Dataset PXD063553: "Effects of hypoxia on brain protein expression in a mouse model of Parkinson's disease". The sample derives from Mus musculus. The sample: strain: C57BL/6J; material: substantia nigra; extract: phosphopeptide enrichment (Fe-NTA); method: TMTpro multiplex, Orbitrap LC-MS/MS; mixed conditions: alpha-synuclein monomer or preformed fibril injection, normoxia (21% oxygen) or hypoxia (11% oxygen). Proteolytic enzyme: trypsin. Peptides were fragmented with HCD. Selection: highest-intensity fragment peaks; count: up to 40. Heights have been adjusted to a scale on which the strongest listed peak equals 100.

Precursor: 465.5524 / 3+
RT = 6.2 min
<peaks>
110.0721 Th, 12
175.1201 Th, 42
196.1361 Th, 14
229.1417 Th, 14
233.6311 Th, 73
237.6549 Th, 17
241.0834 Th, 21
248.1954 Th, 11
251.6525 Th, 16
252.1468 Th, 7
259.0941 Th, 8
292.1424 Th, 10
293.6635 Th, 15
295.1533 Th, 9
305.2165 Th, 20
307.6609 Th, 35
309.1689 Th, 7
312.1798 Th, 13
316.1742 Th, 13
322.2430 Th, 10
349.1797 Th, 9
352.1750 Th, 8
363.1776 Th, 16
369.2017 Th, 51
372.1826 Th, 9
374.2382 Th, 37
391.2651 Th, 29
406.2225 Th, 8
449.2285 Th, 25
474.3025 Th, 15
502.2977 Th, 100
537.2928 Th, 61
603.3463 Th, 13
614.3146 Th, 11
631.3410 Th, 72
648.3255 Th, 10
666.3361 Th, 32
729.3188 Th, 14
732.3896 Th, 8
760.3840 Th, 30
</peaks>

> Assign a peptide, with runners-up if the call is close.
(tmtpro)-S(ph)QEEAPGHR
Estimated probability: 99%

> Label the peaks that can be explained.
immonium H at 110.0721, y1 at 175.1201, y4(2+) at 233.6311, int(EE-H2O) at 241.0834, int(EE) at 259.0941, int(PGH) at 292.1424, y2-NH3 at 295.1533, intact tag at 305.2165, y2 at 312.1798, y3-NH3 at 352.1750, int(APGH) at 363.1776, y3 at 369.2017, y4-NH3 at 449.2285, b2-H3PO4 at 502.2977, y5 at 537.2928, b3-H3PO4 at 631.3410, y6-H2O at 648.3255, y6 at 666.3361, b3 at 729.3188, b4-H3PO4 at 760.3840

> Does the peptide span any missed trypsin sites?
No missed sites.

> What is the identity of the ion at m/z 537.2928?
m/z 537.2928 = y5; the last 5 residues (APGHR), charge 1+.

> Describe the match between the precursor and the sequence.
With a calculated m/z of 465.5510, the error comes to +3.0 ppm.

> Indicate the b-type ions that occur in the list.
b3.